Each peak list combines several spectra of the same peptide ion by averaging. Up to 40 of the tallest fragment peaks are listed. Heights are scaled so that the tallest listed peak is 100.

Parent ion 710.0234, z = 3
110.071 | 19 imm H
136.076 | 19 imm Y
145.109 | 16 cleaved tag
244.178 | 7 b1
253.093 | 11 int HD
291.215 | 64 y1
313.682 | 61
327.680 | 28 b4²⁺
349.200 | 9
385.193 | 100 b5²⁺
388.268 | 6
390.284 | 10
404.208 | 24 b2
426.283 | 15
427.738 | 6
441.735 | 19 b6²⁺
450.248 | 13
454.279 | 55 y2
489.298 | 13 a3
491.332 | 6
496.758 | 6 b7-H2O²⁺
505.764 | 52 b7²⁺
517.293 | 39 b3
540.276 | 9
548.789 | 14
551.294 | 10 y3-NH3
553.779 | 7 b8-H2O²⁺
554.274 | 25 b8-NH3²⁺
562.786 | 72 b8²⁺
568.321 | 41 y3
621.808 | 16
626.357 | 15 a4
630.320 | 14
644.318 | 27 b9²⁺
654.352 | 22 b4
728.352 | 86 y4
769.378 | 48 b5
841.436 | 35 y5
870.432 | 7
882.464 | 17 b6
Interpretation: [+144.1021]-VC[+57.0215]LHDLQNYIC[+57.0215]NYK[+144.1021] (confidence 99%)
Elemental formula: C88[13C]6H146N24[15N]2O26S2; Matched intensity: 82%; Residues the ladder does not order: none

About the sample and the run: Origin (species): Plasmodium falciparum. Tandem mass spectra were obtained by HCD.